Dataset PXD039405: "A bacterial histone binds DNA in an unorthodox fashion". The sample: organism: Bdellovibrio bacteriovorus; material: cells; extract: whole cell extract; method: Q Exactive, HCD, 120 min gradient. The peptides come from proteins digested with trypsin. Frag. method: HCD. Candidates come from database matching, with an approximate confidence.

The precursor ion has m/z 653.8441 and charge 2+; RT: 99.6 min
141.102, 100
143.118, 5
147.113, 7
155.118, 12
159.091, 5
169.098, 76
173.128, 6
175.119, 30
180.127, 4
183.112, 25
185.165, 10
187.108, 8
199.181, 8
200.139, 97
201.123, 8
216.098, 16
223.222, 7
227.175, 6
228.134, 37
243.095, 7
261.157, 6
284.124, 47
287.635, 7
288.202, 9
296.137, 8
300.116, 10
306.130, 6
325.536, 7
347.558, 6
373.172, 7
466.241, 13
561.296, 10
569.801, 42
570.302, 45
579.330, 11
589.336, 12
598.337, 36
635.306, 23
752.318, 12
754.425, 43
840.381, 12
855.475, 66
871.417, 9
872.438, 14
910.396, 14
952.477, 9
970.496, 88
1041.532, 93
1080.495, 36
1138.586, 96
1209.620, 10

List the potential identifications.
1. PAPADTGVYFIR - 0.99

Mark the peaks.
mz,ion
141.102,a2
169.098,b2
175.119,y1
284.124,internal PAD
288.202,y2
373.172,internal DTGV
569.801,y10^2
570.302,y10^2+i
598.337,y4
754.425,y6
855.475,y7
952.477,y8-18
970.496,y8
1041.532,y9
1138.586,y10
1209.620,y11

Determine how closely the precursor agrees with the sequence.
Taking 653.8431 as the calculated m/z, the error equals +1.5 ppm.